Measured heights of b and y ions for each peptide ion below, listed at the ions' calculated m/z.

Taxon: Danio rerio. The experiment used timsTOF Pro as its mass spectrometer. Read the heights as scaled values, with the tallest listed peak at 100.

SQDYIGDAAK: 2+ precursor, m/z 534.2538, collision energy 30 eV
216.098(100)[b2] 218.150(58)[y2] 289.187(43)[y3]
404.214(49)[y4] 461.235(47)[y5] 494.188(49)[b4]
574.320(60)[y6] 607.272(69)[b5] 737.383(32)[y7]
852.410(62)[y8]

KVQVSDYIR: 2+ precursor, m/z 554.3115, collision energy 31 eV
228.171(45)[b2] 356.229(22)[b3] 451.266(100)[y3]
455.298(22)[b4] 542.330(8)[b5] 566.293(33)[y4]
653.325(100)[y5] 657.357(43)[b6] 752.394(61)[y6]
820.420(50)[b7] 880.452(72)[y7] 979.521(51)[y8]

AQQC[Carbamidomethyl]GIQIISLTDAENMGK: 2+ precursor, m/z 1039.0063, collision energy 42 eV
328.162(32)[b3] 335.175(27)[y3] 449.218(41)[y4]
488.192(29)[b4] 545.214(27)[b5] 578.260(43)[y5]
649.297(66)[y6] 658.298(51)[b6] 764.324(32)[y7]
786.356(62)[b7] 865.372(68)[y8] 899.440(27)[b8]
978.456(28)[y9] 1012.524(70)[b9] 1065.488(100)[y10]
1099.556(76)[b10] 1178.572(70)[y11] 1291.656(35)[y12]

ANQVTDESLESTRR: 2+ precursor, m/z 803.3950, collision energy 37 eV
314.146(100)[b3] 413.214(64)[b4] 519.300(19)[y4]
848.458(69)[y7] 977.501(75)[y8]

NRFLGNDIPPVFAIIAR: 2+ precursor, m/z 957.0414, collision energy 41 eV
472.324(45)[y4] 543.361(52)[y5] 588.325(25)[b5]
690.430(100)[y6] 702.368(10)[b6] 817.395(100)[b7]
886.551(23)[y8] 930.479(25)[b8] 983.604(37)[y9]
1096.688(50)[y10] 1211.715(29)[y11]

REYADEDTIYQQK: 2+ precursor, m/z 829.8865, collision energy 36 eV
275.171(89)[y2] 403.230(91)[y3] 449.214(39)[b3]
520.251(22)[b4] 566.293(100)[y4] 635.278(65)[b5]
679.377(100)[y5] 764.321(35)[b6] 780.425(50)[y6]
879.348(35)[b7] 980.396(57)[b8] 1024.495(39)[y8]
1093.480(87)[b9] 1256.543(56)[b10] 1384.602(17)[b11]

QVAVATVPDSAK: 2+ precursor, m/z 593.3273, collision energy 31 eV
228.134(24)[b2] 299.171(6)[b3] 305.182(13)[y3]
420.209(19)[y4] 517.262(100)[y5] 616.330(18)[y6]
717.378(26)[y7] 788.415(14)[y8] 887.483(14)[y9]
958.520(6)[y10] 1057.589(6)[y11]

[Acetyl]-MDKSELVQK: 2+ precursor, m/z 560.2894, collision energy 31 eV
275.171(34)[y2] 374.240(62)[y3] 417.180(27)[b3]
487.324(32)[y4] 504.212(48)[b4] 616.366(51)[y5]
633.255(71)[b5] 703.398(100)[y6] 746.339(51)[b6]
831.493(16)[y7] 845.407(27)[b7] 946.520(23)[y8]
973.466(9)[b8]

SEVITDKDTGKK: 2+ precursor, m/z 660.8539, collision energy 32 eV
217.082(38)[b2] 275.208(27)[y2] 316.150(100)[b3]
332.229(23)[y3] 429.234(32)[b4] 433.277(93)[y4]
530.282(12)[b5] 548.304(13)[y5] 645.309(26)[b6]
676.399(44)[y6] 773.404(6)[b7] 791.426(15)[y7]
888.431(15)[b8] 892.473(37)[y8] 989.479(8)[b9]
1005.557(13)[y9] 1104.626(36)[y10]